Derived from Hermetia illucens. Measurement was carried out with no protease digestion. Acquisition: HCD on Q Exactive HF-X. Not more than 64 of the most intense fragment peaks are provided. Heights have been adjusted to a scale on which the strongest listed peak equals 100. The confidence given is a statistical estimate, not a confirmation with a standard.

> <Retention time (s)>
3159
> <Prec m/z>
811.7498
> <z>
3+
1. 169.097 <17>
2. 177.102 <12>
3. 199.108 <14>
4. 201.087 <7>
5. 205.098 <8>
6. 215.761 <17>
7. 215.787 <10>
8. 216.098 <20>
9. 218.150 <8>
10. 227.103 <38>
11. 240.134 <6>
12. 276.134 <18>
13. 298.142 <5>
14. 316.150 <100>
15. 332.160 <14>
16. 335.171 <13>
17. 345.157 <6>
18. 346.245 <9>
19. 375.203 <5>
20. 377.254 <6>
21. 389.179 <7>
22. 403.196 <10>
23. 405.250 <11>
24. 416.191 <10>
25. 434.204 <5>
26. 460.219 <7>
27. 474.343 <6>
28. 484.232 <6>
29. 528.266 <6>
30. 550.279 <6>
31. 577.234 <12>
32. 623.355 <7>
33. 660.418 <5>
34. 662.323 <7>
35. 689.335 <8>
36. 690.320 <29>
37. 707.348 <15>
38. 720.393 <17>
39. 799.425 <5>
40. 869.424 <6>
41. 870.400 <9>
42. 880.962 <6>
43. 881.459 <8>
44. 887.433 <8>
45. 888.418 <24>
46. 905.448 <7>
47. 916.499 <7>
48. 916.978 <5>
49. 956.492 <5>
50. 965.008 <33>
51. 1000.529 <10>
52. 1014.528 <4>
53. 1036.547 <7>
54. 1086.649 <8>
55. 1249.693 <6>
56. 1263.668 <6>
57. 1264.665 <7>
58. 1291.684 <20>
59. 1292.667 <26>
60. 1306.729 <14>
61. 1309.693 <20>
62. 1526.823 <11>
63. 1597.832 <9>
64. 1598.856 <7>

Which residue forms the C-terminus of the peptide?
Alanine (A)

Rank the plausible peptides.
SAGFAAPAYAGYGYGLNAAWKKKA
Chance of being right: 0.99

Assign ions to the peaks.
216.098,b3
218.150,y2
240.134,int(AAP)
276.134,int(AGF)
332.160,int(PAY)
345.157,b4-H2O
346.245,y3
403.196,int(APAY)
416.191,b5-H2O
434.204,b5
460.219,int(PAYAG)
474.343,y4
660.418,y5
799.425,y15^2+
880.962,y16^2+
881.459,y16^2+ iso1
956.492,y18-NH3^2+
965.008,y18^2+
1000.529,y19^2+
1086.649,y10
1249.693,y11
1306.729,y12
1526.823,y14
1597.832,y15

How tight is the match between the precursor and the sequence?
Since the calculated m/z is 811.7498, the error works out to -0.1 ppm.

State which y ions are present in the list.
y2, y3, y4, y5, y10, y11, y12, y14, y15, y16, y18 and y19.

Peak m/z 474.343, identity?
Peak at m/z 474.343, assigned y4: the last 4 residues (KKKA), charge 1+.

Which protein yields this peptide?
Cuticle protein 16.5 (HERILL_LOCUS3984, A0A7R8UH87), residues 177 to 200; the same sequence is also encoded elsewhere (other genes: 1).